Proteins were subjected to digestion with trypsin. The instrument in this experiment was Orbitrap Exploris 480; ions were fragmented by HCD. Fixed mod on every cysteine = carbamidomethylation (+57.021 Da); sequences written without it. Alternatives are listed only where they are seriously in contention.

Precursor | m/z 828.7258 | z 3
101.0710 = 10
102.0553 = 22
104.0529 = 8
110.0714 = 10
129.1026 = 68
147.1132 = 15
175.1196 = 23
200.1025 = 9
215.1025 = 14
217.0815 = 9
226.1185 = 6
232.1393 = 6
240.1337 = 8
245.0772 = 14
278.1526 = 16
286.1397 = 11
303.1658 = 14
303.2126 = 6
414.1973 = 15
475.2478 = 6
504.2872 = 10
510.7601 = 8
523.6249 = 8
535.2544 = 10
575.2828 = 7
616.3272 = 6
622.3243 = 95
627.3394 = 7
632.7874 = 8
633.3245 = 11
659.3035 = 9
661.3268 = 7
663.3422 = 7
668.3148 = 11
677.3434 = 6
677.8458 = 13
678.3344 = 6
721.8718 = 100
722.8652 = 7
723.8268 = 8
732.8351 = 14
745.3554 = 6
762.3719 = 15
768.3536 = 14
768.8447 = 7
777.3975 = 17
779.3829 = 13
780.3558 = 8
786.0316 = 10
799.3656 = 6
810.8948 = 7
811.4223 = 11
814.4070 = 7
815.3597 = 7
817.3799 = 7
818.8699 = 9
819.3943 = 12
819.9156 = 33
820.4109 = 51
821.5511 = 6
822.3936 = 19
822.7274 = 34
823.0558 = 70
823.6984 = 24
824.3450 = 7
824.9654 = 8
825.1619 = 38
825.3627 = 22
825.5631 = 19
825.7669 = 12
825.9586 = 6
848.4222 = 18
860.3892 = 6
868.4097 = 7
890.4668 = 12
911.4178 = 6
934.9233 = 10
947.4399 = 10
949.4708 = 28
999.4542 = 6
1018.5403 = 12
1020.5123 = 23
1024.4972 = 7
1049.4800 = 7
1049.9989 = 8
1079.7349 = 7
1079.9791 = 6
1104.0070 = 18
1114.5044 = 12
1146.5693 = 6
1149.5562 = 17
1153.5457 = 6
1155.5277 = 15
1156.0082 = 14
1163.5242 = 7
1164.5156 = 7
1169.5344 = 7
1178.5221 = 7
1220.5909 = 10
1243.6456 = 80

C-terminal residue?
It is lysine (K).

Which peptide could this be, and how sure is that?
KEETKEMASETAEATANKAGEMK
Chance of being right: 99%
Close rivals: nothing close

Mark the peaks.
102.0553 [imm(E)]; 104.0529 [imm(M)]; 129.1026 [y1-H2O]; 147.1132 [y1]; 240.1337 [b2-H2O]; 278.1526 [y2]; 475.2478 [y9++]; 510.7601 [y10++]; 535.2544 [y5]; 575.2828 [y11++]; 616.3272 [b5]; 632.7874 [b11++]; 659.3035 [b12-H2O++]; 661.3268 [y13++]; 663.3422 [y6]; 668.3148 [b12++]; 723.8268 [b13-H2O++]; 732.8351 [b13++]; 768.3536 [b14++]; 777.3975 [y7]; 818.8699 [b15++]; 822.7274 [precursor-H2O+++]; 823.0558 [precursor-NH3+++]; 848.4222 [y8]; 911.4178 [b17++]; 934.9233 [y18++]; 947.4399 [b8]; 949.4708 [y9]; 1020.5123 [y10]; 1049.4800 [y20++]; 1104.0070 [b21++]; 1149.5562 [y11]; 1163.5242 [b10]; 1169.5344 [b22++]; 1178.5221 [y22++]; 1220.5909 [y12]

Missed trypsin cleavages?
3 left uncut: after K1, K5 and K18.

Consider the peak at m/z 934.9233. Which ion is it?
The peak at m/z 934.9233 is y18++: the last 18 residues (EMASETAEATANKAGEMK), charge 2+.

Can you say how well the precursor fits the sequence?
The mass error is +1.4 ppm, as the calculated m/z is 828.7246.